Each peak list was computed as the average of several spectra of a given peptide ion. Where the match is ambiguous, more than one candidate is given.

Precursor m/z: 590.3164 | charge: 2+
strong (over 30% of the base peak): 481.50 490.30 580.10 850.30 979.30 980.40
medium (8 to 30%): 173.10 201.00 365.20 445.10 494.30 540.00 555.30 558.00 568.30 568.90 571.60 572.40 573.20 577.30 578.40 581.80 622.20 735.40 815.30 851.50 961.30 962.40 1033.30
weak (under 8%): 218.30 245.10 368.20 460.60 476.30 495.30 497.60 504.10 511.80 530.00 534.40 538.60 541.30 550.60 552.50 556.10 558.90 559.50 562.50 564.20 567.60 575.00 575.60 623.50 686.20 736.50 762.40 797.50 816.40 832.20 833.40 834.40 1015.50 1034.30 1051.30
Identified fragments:
365.20  y3
494.30  y4
622.20  y5
735.40  y6
368.20  y6^2+
850.30  y7
979.30  y8
490.30  y8^2+
201.00  b2
445.10  b4
558.00  b5
686.20  b6
815.30  b7
962.40  b8
1033.30  b9
832.20  y7-H2O
833.40  y7-NH3
961.30  y8-H2O
1015.50  b9-H2O
173.10  a2
481.50  b8^2+ or y8-H2O^2+
540.00  y9^2+ or b5-H2O
495.30  y4 isotope
736.50  y6 isotope
816.40  b7 isotope
980.40  y8 isotope
1034.30  b9 isotope
What it could be:
* TVEDLKEFAK | 99%
Modifications: none; Explained intensity: 63%; Bonds covered: 8 of 9; Source protein: Pyridoxal reductase (plr1, O14295); Protein's organism: Schizosaccharomyces pombe; Order not fixed by the main ion series: T1-V2

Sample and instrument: Material from Schizosaccharomyces pombe was analysed. Peptide fragmentation: CID. Fragment tolerance: 0.5 m/z.